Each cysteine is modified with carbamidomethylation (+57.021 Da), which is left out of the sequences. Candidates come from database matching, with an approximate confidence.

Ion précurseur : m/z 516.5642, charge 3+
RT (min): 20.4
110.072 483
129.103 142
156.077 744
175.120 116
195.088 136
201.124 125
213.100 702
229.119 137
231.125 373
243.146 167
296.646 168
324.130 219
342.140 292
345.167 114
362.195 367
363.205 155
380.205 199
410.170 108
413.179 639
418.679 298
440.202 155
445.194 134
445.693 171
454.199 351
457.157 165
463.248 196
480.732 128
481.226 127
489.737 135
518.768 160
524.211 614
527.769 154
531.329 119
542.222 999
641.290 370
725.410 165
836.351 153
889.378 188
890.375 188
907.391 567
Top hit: NKHPDEDAVEAEGH
Certainty: 99%
Other candidates: none
Modifications: none | Calculated monoisotopic mass: 1546.6648 Da | Intensity explained: 78% | Cleavages seen: 10 of 13 | Protein match: Serine/threonine-protein phosphatase 4 regulatory subunit 2 (PPP4R2, Q9NY27) | Location: 230-243 | Measured neutral mass: 1546.671 Da
Peak annotations:
ion	m/z
immonium H	110.072
y1	156.077
y2-H2O	195.088
internal VE-CO	201.124
y2	213.100
internal VE	229.119
b2	243.146
b5++	296.646
y3-H2O	324.130
y3	342.140
b3-H2O	362.195
b3	380.205
b7-NH3++	410.170
y4	413.179
b7++	418.679
b8-H2O++	445.194
b8++	454.199
internal PDED	457.157
y5-H2O	524.211
y5	542.222
y6	641.290
b7	836.351
b8-H2O	889.378
b8-H2O M+1	890.375
b8	907.391

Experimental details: The sample comes from Homo sapiens. The fragments were produced by HCD.